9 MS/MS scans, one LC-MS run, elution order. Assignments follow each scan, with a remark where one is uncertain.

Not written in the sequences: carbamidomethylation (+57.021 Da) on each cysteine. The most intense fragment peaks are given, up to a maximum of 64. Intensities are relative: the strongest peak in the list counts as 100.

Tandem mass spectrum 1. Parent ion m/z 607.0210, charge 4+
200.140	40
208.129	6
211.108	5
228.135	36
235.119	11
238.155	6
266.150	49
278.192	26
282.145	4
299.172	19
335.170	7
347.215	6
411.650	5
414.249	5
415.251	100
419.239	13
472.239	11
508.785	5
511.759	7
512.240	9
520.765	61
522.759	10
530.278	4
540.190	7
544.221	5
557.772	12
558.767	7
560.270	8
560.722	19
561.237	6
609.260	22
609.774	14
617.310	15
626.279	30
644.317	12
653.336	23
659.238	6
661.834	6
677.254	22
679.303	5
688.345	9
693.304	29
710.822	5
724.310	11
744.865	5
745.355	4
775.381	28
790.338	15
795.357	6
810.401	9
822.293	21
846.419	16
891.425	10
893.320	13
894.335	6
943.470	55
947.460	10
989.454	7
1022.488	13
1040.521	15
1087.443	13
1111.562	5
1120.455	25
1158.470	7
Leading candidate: HPPDDDLSQDSPEQEASK[Label:2H(4)]S[Phospho]PR[Label:13C(6)] [moderate, 65%] or HPPDDDLSQDSPEQEAS[Phospho]K[Label:2H(4)]SPR[Label:13C(6)] [very weak, 5%]
The peaks do not settle the modification site.
Peak annotations, assuming the first: 278.192 -> y2 | 710.822 -> y12(2+) | 235.119 -> b2 | 677.254 -> b6 | 790.338 -> b7 | 1120.455 -> b10 | 347.215 -> y3-H3PO4 | 846.419 -> y7-H2O | 661.834 -> y12-H3PO4(2+) | 544.221 -> b5-H2O | 659.238 -> b6-H2O

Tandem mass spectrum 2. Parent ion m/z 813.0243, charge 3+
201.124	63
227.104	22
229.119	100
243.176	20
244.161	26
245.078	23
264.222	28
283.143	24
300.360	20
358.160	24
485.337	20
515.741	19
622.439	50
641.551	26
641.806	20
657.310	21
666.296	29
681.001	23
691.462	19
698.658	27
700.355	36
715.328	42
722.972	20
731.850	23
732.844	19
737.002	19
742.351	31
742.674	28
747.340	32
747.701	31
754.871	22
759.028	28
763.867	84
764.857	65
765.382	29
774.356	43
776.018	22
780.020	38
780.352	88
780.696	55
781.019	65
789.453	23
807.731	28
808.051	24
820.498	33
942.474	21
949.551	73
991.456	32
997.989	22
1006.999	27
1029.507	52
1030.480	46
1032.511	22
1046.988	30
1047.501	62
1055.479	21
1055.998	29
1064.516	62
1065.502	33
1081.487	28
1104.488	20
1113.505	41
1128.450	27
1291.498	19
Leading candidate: IDENS[Phospho]DK[Label:2H(4)]EM[Oxidation]EVEES[Phospho]PEK[Label:2H(4)]IK[Label:2H(4)] [strong, 90%]
Molecular formula: C93H143[2H]12N23O46P2S; Explained intensity: 31%
Peak annotations: 264.222 -> y2 | 622.439 -> y5 | 229.119 -> b2 | 358.160 -> b3 | 691.462 -> y6-H3PO4 | 820.498 -> y7-H3PO4 | 949.551 -> y8-H3PO4 | 1029.507 -> y8-H2O | 1030.480 -> y8-NH3 | 991.456 -> y16-H3PO4(2+) | 1055.998 -> y17-H3PO4(2+) | 1113.505 -> y18-H3PO4(2+) | 201.124 -> a2 | 780.352 -> p-H3PO4(3+)

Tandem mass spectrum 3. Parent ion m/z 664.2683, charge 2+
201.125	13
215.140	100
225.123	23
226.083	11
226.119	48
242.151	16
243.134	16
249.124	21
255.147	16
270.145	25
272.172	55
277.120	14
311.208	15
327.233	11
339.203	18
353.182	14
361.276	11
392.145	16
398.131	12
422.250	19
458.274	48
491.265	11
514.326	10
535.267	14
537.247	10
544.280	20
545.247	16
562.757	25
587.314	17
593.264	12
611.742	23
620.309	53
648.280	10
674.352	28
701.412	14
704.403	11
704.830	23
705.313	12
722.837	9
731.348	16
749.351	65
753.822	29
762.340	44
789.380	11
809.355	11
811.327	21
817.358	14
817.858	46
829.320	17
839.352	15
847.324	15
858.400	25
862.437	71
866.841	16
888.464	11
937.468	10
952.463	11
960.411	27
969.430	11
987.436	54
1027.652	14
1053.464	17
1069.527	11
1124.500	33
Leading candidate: TS[Phospho]VLEES[Phospho]GPSR[Label:13C(6)] [moderate, 65%] or T[Phospho]SVLEES[Phospho]GPSR[Label:13C(6)] [very weak, 30%]
The peaks do not settle the modification site.
Peak annotations, assuming the first: 422.250 -> y4 | 847.324 -> y7 | 960.411 -> y8 | 491.265 -> y5-H3PO4 | 620.309 -> y6-H3PO4 | 749.351 -> y7-H3PO4 | 829.320 -> y7-H2O | 862.437 -> y8-H3PO4 | 270.145 -> b3-H3PO4

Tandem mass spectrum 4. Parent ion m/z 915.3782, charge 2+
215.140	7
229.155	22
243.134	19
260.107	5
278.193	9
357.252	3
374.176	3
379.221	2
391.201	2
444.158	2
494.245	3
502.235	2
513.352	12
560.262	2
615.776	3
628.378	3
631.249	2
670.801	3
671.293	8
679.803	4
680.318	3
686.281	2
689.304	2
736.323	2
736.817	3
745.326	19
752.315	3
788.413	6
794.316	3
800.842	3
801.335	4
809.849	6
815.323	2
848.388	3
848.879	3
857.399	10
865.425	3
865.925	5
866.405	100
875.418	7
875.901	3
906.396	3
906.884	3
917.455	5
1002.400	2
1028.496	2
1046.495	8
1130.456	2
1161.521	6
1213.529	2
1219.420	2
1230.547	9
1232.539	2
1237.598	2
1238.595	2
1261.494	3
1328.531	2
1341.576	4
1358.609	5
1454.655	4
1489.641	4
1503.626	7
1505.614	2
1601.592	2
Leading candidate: LEMQS[Phospho]DEECDRKPL [very strong, 99%]
Molecular formula: C70H117N20O31PS2; Explained intensity: 46%
Peak annotations: 229.155 -> y2 | 357.252 -> y3 | 513.352 -> y4 | 628.378 -> y5 | 788.413 -> y6 | 917.455 -> y7 | 1046.495 -> y8 | 1161.521 -> y9 | 1328.531 -> y10 | 794.316 -> y12(2+) | 243.134 -> b2 | 374.176 -> b3 | 502.235 -> b4 | 1601.592 -> b12 | 1028.496 -> y8-H2O | 1230.547 -> y10-H3PO4 | 615.776 -> y10-H3PO4(2+) | 1358.609 -> y11-H3PO4 | 679.803 -> y11-H3PO4(2+) | 1489.641 -> y12-H3PO4 | 745.326 -> y12-H3PO4(2+) | 809.849 -> y13-H3PO4(2+) | 686.281 -> b6-H3PO4 | 815.323 -> b7-H3PO4 | 1219.420 -> b10-H3PO4 | 1503.626 -> b12-H3PO4 | 752.315 -> b12-H3PO4(2+) | 800.842 -> b13-H3PO4(2+) | 215.140 -> a2 | 260.107 -> MQ internal | 560.262 -> CDRK internal

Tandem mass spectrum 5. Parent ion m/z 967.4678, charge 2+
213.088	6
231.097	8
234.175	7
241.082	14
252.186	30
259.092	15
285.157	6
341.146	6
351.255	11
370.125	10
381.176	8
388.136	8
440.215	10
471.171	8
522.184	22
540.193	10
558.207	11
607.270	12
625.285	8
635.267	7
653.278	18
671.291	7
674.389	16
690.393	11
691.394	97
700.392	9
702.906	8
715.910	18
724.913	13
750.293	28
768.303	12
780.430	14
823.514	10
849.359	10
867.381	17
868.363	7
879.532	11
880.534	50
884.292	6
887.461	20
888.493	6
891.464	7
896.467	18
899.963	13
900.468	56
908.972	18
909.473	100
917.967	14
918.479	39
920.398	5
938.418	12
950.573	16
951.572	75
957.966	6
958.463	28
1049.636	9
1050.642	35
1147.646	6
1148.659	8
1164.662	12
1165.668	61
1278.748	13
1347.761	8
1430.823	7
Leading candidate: EEETS[Phospho]IDVAGK[Label:2H(4)]PNEVTK[Label:2H(4)] [strong, 95%]
Molecular formula: C77H121[2H]8N20O35P; Explained intensity: 51%
Peak annotations: 252.186 -> y2 | 351.255 -> y3 | 691.394 -> y6 | 823.514 -> y7 | 880.534 -> y8 | 951.572 -> y9 | 1050.642 -> y10 | 1165.668 -> y11 | 1278.748 -> y12 | 259.092 -> b2 | 388.136 -> b3 | 884.292 -> b7 | 234.175 -> y2-H2O | 1347.761 -> y13-H3PO4 | 674.389 -> y13-H3PO4(2+) | 724.913 -> y14-H3PO4(2+) | 241.082 -> b2-H2O | 370.125 -> b3-H2O | 471.171 -> b4-H2O | 558.207 -> b5-H3PO4 | 671.291 -> b6-H3PO4 | 231.097 -> a2 | 918.479 -> p-H3PO4(2+) | 958.463 -> p-H2O(2+) | 341.146 -> PNE internal | 440.215 -> PNEV internal

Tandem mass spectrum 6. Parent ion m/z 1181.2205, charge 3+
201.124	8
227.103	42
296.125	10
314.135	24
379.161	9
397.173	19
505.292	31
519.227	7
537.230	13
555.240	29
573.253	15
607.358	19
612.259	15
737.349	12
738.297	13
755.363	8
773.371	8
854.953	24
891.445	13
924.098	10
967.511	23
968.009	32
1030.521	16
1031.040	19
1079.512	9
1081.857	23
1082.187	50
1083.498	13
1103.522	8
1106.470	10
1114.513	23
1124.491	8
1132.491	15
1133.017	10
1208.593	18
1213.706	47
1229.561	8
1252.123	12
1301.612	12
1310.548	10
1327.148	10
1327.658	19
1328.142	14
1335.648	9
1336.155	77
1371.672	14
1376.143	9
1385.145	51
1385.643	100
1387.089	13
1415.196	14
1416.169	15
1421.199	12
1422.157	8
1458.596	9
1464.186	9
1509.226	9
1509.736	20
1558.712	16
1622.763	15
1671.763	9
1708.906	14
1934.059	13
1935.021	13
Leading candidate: SLPESTSAPASGPSDGS[Phospho]PQPCTHPPGPVK[Label:2H(4)]EPQEK[Label:2H(4)] [strong, 90%]
Molecular formula: C146H222[2H]8N41O57PS; Explained intensity: 57%
Peak annotations: 505.292 -> y4 | 1213.706 -> y11 | 607.358 -> y11(2+) | 1708.906 -> y15 | 854.953 -> y15(2+) | 967.511 -> y17(2+) | 1079.512 -> y19(2+) | 1385.145 -> y26(2+) | 1464.186 -> y28(2+) | 1622.763 -> y31(2+) | 1114.513 -> y32(3+) | 201.124 -> b2 | 773.371 -> b8 | 1030.521 -> y19-H3PO4(2+) | 1208.593 -> y23-H3PO4(2+) | 1252.123 -> y24-H3PO4(2+) | 1336.155 -> y26-H3PO4(2+) | 1376.143 -> y26-H2O(2+) | 1371.672 -> y27-H3PO4(2+) | 1415.196 -> y28-H3PO4(2+) | 1509.226 -> y30-H3PO4(2+) | 755.363 -> b8-H2O | 1558.712 -> b31-H2O(2+) | 296.125 -> PES-H2O internal | 314.135 -> PES internal | 573.253 -> PESTSA internal | 968.009 -> y17(2+) iso1 | 1385.643 -> y26(2+) iso1 | 1509.736 -> y30-H3PO4(2+) iso1

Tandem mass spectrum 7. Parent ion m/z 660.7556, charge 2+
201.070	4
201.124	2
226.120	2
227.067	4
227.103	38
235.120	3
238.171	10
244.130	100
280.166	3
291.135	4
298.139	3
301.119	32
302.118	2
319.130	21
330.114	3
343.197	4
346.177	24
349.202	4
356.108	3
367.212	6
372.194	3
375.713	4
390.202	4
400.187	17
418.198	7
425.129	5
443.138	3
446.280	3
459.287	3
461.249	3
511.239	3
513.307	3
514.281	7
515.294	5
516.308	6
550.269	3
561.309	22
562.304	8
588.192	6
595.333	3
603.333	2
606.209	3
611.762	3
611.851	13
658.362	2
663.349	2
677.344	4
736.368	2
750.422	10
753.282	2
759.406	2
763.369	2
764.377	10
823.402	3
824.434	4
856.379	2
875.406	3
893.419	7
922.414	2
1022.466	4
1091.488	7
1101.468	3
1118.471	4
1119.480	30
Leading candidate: MS[Phospho]EESYFESK[Label:2H(4)] [strong, 90%]
Molecular formula: C53H74[2H]4N11O24PS; Explained intensity: 14%
Peak annotations: 238.171 -> y2 | 367.212 -> y3 | 514.281 -> y4 | 677.344 -> y5 | 764.377 -> y6 | 893.419 -> y7 | 1022.466 -> y8 | 349.202 -> y3-H2O | 875.406 -> y7-H2O | 1091.488 -> y9-H3PO4 | 201.070 -> b2-H3PO4 | 330.114 -> b3-H3PO4 | 611.762 -> p-H3PO4(2+)

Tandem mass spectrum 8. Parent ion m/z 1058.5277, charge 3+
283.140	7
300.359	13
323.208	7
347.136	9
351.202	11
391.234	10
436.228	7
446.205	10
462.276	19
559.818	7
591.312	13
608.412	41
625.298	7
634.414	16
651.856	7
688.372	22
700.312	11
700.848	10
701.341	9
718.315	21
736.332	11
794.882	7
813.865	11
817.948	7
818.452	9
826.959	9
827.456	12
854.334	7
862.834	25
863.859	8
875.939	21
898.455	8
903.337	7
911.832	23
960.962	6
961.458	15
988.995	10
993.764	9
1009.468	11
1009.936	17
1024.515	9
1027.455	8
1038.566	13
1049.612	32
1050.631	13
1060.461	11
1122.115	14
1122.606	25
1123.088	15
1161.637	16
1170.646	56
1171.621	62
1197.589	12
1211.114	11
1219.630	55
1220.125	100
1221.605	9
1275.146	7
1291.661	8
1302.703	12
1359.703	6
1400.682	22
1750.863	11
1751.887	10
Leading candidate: YGGSVGSQPPPVAPEPGPVPSS[Phospho]PSQEPPTK[Label:2H(4)]R[Label:13C(6)] [strong, 85%]
Molecular formula: C130[13C]6H208[2H]4N37O48P; Explained intensity: 54%
Peak annotations: 608.412 -> y5 | 1049.612 -> y9 | 1400.682 -> y12 | 700.848 -> y12(2+) | 1750.863 -> y16 | 875.939 -> y16(2+) | 988.995 -> y18(2+) | 1024.515 -> y19(2+) | 1219.630 -> y23(2+) | 736.332 -> b8 | 1197.589 -> b13 | 559.818 -> y10-H3PO4(2+) | 1302.703 -> y12-H3PO4 | 651.856 -> y12-H3PO4(2+) | 826.959 -> y16-H3PO4(2+) | 1122.115 -> y22-H3PO4(2+) | 1170.646 -> y23-H3PO4(2+) | 1211.114 -> y23-NH3(2+) | 1275.146 -> y24-NH3(2+) | 347.136 -> b4-H2O | 446.205 -> b5-H2O | 718.315 -> b8-H2O | 1009.468 -> b11-H2O | 351.202 -> PGPV internal | 391.234 -> PPPV internal | 462.276 -> PPPVA internal | 827.456 -> y16-H3PO4(2+) iso1 | 1220.125 -> y23(2+) iso1

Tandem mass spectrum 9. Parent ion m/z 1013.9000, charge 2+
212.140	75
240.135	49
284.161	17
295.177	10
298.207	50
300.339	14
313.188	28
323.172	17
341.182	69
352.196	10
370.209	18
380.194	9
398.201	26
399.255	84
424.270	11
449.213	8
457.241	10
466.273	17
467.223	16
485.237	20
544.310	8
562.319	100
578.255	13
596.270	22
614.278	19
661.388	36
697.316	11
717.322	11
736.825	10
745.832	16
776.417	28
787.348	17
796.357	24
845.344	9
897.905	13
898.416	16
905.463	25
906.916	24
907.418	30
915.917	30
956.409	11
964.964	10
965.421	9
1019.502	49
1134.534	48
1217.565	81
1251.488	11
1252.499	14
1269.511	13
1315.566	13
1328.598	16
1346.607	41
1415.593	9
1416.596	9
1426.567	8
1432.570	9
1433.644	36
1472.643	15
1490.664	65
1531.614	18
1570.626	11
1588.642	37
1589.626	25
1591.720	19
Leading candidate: GS[Phospho]LTGSET[Phospho]DNEDVYTFK[Label:2H(4)] [very strong, 99%]
Molecular formula: C79H117[2H]4N19O39P2; Explained intensity: 62%
Peak annotations: 298.207 -> y2 | 399.255 -> y3 | 562.319 -> y4 | 661.388 -> y5 | 776.417 -> y6 | 905.463 -> y7 | 1019.502 -> y8 | 1134.534 -> y9 | 1531.614 -> y12 | 1588.642 -> y13 | 845.344 -> y14(2+) | 544.310 -> y4-H2O | 1217.565 -> y10-H3PO4 | 1346.607 -> y11-H3PO4 | 1426.567 -> y11-H2O | 1433.644 -> y12-H3PO4 | 717.322 -> y12-H3PO4(2+) | 1490.664 -> y13-H3PO4 | 1570.626 -> y13-H2O | 745.832 -> y13-H3PO4(2+) | 1591.720 -> y14-H3PO4 | 796.357 -> y14-H3PO4(2+) | 240.135 -> b3-H3PO4 | 341.182 -> b4-H3PO4 | 398.201 -> b5-H3PO4 | 485.237 -> b6-H3PO4 | 614.278 -> b7-H3PO4

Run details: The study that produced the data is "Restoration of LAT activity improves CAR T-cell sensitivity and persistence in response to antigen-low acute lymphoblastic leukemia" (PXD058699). The sample is from Homo sapiens. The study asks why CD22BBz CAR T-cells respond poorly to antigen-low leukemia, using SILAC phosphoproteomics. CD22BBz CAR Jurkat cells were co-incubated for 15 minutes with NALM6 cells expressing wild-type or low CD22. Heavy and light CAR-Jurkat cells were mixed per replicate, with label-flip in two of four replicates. Recorded for this sample: strain: Jurkat (CD22BBz CAR clone) co-incubated with NALM6; material: cells; time: 15 min co-incubation; extract: phosphopeptides (TiO2 and Fe-NTA enrichment); fraction: high pH fraction 6. Digestion of the proteins employed trypsin. The fragmentation method was HCD, and the measurements were made on Q Exactive HF-X.